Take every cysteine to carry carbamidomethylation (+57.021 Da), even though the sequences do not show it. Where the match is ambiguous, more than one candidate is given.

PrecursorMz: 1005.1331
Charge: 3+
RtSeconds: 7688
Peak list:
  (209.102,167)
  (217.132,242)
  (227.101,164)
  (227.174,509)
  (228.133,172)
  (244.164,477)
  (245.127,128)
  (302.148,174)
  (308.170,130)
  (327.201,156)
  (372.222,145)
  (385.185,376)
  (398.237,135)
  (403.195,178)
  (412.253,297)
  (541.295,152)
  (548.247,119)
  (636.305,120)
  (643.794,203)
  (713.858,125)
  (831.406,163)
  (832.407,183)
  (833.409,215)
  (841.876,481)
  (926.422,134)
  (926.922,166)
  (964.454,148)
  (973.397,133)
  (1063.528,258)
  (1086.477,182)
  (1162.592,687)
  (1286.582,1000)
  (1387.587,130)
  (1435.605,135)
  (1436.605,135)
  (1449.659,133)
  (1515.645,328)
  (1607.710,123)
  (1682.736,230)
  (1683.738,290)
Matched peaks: 245.127 = y4(2+) | 636.305 = y5 +F | 964.454 = y16(2+) | 209.102 = b2 +AH | 308.170 = b3 +V | 973.397 = b9 | 1086.477 = b10 +I | 1435.605 = b13 +YDA | 1436.605 = b13 13C
Candidate sequences:
1. AHVYSEGNDIYDAMLNQTNLQFNNNK (prob. 0.90)
PTMs: none | Error: +3.4 ppm | Explained intensity: 14% | Cleavages seen: 7 of 25 | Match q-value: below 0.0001 | Observed mass: 3012.377 Da | Stretches of unproven order: A1-H2, Y4-D9, Y11-A13, M14-Q21, N23-K26

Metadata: Organism(s): Sparus aurata. Sample conditions: material: skin mucus; treatment: hypoxia. For digestion, trypsin was used. Instrument = Q Exactive.